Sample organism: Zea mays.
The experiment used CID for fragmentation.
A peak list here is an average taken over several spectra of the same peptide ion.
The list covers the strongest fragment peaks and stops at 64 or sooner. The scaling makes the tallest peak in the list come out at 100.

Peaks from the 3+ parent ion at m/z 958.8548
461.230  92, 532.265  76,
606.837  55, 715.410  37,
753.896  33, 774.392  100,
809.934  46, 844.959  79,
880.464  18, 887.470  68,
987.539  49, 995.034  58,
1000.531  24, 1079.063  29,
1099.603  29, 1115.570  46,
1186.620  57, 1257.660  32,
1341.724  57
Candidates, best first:
#1 VGTGAPVYLAAVLEYLAAEVLELAGN[+0.9840]AAK, very likely, 90%
PTMs: deamidation on N26
Chemical formula: C132H212N30O41
Intensity explained: 59%
Ion assignments: 461.230 [y5], 532.265 [y6], 774.392 [y8], 887.470 [y9], 1115.570 [y11], 1186.620 [y12], 1257.660 [y13], 1000.531 [b11], 1099.603 [b12], 1341.724 [b14]